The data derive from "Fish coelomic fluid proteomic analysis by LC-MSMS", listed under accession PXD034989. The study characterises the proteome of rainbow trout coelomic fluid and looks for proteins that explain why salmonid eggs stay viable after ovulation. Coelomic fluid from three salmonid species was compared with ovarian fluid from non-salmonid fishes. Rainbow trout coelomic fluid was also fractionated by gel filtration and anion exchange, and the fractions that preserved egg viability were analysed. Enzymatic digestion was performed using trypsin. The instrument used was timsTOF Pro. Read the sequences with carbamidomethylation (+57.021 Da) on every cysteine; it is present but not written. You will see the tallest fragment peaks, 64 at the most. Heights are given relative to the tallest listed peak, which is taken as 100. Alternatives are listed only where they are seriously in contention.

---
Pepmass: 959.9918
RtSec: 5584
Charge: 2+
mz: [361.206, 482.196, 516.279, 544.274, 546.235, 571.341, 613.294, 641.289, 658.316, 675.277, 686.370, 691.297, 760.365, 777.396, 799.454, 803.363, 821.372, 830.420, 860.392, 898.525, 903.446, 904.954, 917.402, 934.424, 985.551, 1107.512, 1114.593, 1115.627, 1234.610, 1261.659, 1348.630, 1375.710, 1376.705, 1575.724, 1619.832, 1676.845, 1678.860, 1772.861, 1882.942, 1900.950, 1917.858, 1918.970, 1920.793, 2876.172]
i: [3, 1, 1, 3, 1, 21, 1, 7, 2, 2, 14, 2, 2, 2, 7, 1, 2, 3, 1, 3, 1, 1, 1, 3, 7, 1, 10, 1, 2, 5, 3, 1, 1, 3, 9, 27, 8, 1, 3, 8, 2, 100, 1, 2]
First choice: LEGPFNFESVIDPIDVK
Estimated confidence: 99%
Modifications: none; Calculated monoisotopic mass: 1917.9724 Da; Precursor mass error: -1.7 ppm
Labelled peaks: 1918.970 -> parent+; 1676.845 -> y15+; 571.341 -> y5+; 686.370 -> y6+; 1114.593 -> y10+; 1619.832 -> y14+; 799.454 -> y7+; 985.551 -> y9+; 641.289 -> b6-NH3+; 1261.659 -> y11+; 361.206 -> y3+; 1348.630 -> b12+; 830.420 -> y15-NH3++; 934.424 -> b8+; 898.525 -> y8+; 544.274 -> b5+; 658.316 -> b6+; 1772.861 -> b16+; 1376.705 -> y12+ isotope; 516.279 -> a5+; 903.446 -> y16++; 917.402 -> b8-NH3+; 1375.710 -> y12+